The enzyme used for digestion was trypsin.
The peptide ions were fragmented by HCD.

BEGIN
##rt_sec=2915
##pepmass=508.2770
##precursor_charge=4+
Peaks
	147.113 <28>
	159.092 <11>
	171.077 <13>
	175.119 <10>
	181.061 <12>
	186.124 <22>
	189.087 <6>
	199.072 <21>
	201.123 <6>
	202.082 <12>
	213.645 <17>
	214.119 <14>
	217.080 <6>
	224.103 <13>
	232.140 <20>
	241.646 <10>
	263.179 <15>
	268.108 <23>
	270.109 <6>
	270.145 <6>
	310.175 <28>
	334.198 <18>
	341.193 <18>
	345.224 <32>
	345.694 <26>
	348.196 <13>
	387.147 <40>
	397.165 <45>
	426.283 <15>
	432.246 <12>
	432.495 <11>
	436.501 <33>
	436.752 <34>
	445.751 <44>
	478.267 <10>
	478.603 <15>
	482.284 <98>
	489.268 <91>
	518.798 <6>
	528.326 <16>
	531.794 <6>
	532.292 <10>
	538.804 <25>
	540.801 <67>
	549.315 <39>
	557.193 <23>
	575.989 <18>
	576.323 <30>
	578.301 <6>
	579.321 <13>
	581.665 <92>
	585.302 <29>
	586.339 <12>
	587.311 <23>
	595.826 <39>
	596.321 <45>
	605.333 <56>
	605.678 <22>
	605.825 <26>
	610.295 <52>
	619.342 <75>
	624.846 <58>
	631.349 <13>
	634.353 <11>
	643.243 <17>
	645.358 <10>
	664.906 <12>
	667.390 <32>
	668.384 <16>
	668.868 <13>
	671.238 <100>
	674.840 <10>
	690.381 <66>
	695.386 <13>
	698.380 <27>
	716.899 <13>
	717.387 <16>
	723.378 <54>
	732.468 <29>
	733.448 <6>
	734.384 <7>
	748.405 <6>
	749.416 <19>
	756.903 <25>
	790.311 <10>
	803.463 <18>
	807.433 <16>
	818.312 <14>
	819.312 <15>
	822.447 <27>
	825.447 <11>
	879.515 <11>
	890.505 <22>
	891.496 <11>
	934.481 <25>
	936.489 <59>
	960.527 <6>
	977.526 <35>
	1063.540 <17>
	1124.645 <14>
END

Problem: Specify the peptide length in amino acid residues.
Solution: Residues: 19.

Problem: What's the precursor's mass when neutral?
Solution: By the relation M = (m/z − 1.00728) × 4, M is 2029.079 Da.

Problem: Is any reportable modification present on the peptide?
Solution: No modifications to list.

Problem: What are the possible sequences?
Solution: ESAPSRIVNVSSLAHHLGR (prob. 99%)

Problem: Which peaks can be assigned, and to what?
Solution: y1 at 175.119, int VN-CO at 186.124, a2 at 189.087, b2-H2O at 199.072, int SL at 201.123, int VN at 214.119, b2 at 217.080, y2 at 232.140, y4²⁺ at 241.646, b3-H2O at 270.109, y5²⁺ at 310.175, int PSR at 341.193, y3 at 345.224, y6²⁺ at 345.694, y16⁴⁺ at 436.501, y16⁴⁺ M+1 at 436.752, y8²⁺ at 445.751, y4 at 482.284, y9²⁺ at 489.268, y10²⁺ at 538.804, y15³⁺ at 549.315, y16³⁺ at 581.665, y11-NH3²⁺ at 587.311, y11²⁺ at 595.826, b6-H2O at 610.295, y5 at 619.342, y18³⁺ at 634.353, y12²⁺ at 645.358, int PSRIVN at 667.390, y6 at 690.381, b7-H2O at 723.378, y7 at 803.463, b8-H2O at 822.447, b9-H2O at 936.489, y9 at 977.526